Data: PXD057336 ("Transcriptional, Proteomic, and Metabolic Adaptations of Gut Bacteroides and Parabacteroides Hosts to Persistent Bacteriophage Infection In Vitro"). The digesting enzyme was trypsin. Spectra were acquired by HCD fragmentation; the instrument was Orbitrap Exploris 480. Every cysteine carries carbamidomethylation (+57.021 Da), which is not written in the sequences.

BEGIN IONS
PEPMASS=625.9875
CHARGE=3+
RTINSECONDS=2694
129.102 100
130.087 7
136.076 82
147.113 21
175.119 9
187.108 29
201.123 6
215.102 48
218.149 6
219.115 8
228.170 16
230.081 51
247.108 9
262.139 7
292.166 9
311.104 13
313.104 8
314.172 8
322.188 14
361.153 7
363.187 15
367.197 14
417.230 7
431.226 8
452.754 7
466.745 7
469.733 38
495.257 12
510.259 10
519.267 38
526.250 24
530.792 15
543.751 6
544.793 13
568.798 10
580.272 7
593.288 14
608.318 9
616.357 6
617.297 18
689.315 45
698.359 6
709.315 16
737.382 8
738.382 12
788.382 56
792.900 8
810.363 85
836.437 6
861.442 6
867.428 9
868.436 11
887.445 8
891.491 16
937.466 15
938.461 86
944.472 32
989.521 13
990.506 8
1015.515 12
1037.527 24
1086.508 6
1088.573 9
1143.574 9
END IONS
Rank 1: YKKPTDGAAGVVYYTDK
Probability correct: 0.99
Close rivals: none
Formula: C86H130N20O27 | Calculated mass: 1874.9414 Da | Mass error: -0.4 ppm | Observed mass: 1874.941 Da | Stretches of unproven order: Y1-K2, K3-D6, G7-A8
Annotation:
m/z 129.102: y1-H2O
m/z 130.087: y1-NH3
m/z 136.076: imm Y
m/z 147.113: y1
m/z 262.139: y2
m/z 292.166: b2
m/z 363.187: y3
m/z 367.197: b6++
m/z 431.226: b8++
m/z 466.745: b9++
m/z 495.257: b10++
m/z 526.250: y4
m/z 544.793: b11++
m/z 689.315: y5
m/z 788.382: y6
m/z 792.900: y15++
m/z 861.442: b8
m/z 887.445: y7
m/z 944.472: y8
m/z 1015.515: y9
m/z 1088.573: b11
m/z 1143.574: y11
Another precursor seems to contribute: DVVKTEEEFR (2+), giving y1 175.119, b2 215.102, b3 314.172, y2 322.188, y4 580.272, y5 709.315, y6 810.363, y7 938.461, y8 1037.527